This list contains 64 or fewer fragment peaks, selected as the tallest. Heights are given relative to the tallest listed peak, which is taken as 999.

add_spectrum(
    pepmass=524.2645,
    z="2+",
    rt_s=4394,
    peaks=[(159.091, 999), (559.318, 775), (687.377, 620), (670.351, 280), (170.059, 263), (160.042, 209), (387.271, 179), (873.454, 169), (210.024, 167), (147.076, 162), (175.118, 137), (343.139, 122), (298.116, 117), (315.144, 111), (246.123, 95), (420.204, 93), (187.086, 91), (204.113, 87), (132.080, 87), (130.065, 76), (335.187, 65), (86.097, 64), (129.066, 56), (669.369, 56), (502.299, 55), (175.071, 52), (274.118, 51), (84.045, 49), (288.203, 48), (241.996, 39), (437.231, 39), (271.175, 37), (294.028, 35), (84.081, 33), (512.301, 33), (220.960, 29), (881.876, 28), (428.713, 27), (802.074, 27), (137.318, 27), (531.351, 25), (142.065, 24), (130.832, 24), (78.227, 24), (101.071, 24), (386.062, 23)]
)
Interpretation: SSWQGDVIR [0.99]
Chemical formula: C45H70N14O15; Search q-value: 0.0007; Peptide ends: one end was not made by the enzyme
Peak identities:
84.045	imm Q-17
86.097	imm L/I
101.071	imm Q
147.076	a(2)
159.091	imm W
175.071	b(2)
175.118	y(1)
246.123	internal SW-28
271.175	y(2)-17
274.118	internal SW
288.203	y(2)
315.144	internal WQ
335.187	y(6)-18^2+
343.139	b(3)-18
387.271	y(3)
428.713	y(7)-17^2+
437.231	y(7)^2+
502.299	y(4)
559.318	y(5)
669.369	y(6)-18
670.351	y(6)-17
687.377	y(6)
873.454	y(7)

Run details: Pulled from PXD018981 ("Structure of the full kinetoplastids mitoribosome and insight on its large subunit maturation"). Organisms in this study: Leishmania tarentolae and Trypanosoma cruzi cruzi. Proteins were subjected to digestion with trypsin. What were the spectra measured on? Q Exactive.